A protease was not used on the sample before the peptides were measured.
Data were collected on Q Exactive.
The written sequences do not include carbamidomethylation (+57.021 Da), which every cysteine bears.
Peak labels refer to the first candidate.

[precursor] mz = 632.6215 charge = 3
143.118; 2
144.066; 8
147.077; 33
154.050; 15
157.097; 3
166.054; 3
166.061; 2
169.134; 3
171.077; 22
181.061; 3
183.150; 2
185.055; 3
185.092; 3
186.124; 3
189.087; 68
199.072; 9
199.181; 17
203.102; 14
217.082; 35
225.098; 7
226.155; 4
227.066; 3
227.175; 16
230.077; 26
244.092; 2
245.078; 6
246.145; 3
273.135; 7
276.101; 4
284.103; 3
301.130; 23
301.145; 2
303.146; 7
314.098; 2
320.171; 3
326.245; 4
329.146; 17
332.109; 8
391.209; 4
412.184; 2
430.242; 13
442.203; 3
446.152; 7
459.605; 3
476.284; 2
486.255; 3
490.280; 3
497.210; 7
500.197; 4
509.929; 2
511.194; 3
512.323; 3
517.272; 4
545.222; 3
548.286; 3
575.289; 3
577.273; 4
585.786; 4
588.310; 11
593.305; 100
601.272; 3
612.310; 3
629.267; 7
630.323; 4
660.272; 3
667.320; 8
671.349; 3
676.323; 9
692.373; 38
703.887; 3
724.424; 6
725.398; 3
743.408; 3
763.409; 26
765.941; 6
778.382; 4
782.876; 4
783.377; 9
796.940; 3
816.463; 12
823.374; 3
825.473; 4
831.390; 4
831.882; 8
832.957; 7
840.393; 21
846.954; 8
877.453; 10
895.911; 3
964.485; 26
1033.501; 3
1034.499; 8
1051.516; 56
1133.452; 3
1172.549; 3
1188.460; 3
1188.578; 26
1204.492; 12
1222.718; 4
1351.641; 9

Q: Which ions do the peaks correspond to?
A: {"203.102": "y2", "430.242": "y4", "593.305": "y5", "692.373": "y6", "763.409": "y7", "877.453": "y8", "964.485": "y9", "1051.516": "y10", "1188.578": "y11", "1351.641": "y12", "676.323": "y12^2+", "782.876": "y14^2+", "840.393": "y15^2+", "217.082": "b2", "332.109": "b3", "446.152": "b4", "545.222": "b5", "1133.452": "b10", "1204.492": "b11", "895.911": "b16^2+", "185.092": "y2-18", "575.289": "y5-18", "1033.501": "y10-18", "1034.499": "y10-17", "585.786": "y11-18^2+", "667.320": "y12-18^2+", "831.390": "y15-18^2+", "831.882": "y15-17^2+", "199.072": "b2-18", "314.098": "b3-18", "189.087": "a2", "225.098": "internal-HS", "227.066": "internal-ED-18", "230.077": "internal-DN", "245.078": "internal-ED", "273.135": "internal-YH-28", "301.130": "internal-YH", "320.171": "internal-YR", "329.146": "internal-DNV", "391.209": "internal-YRA", "490.280": "internal-AVYR"}

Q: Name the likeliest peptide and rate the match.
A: SEDNVYHSSNAVYRAPS
Est. probability: 99%

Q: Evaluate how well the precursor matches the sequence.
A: Theoretical m/z = 632.6221, thus error = -1.0 ppm.

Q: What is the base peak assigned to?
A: Ion: y5. m/z: 593.305. Corresponds to the last 5 residues (YRAPS), charge 1+.